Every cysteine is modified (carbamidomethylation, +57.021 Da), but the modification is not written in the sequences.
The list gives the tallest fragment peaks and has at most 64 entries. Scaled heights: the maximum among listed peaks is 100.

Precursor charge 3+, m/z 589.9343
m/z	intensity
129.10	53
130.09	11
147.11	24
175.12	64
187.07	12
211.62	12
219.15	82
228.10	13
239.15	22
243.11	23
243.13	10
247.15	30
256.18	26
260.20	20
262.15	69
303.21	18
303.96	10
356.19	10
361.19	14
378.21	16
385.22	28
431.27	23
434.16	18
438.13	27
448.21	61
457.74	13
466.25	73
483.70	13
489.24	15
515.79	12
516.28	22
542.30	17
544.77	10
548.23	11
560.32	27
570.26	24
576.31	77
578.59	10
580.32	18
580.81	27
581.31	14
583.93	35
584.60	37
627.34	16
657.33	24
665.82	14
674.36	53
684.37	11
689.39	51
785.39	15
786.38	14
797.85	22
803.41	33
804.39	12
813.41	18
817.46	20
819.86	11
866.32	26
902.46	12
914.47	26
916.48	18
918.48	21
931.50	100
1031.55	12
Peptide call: VRELEGEVENEQKR + an iron(III) ion in place of three protons (+52.911 Da) (site open)
Confidence: probable, 90%
Alternative assignments: -
Measured neutral mass: 1766.781 Da
Peaks accounted for:
y1: 175.12
b2-NH3: 239.15
b2: 256.18
y2: 303.21
y3: 431.27
b3: 438.13
y4-H2O: 542.30
y9 2+: 544.77
y4: 560.32
prec-H2O 3+: 583.93
y5-NH3: 657.33
y11 2+: 665.82
y5: 674.36
y6-H2O: 785.39
y6-NH3: 786.38
y6: 803.41
b7: 866.32
y7: 902.46

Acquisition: The sample is from Mus musculus. Digestion protease: trypsin. The measurements used Q Exactive HF as the mass spectrometer and HCD for fragmentation.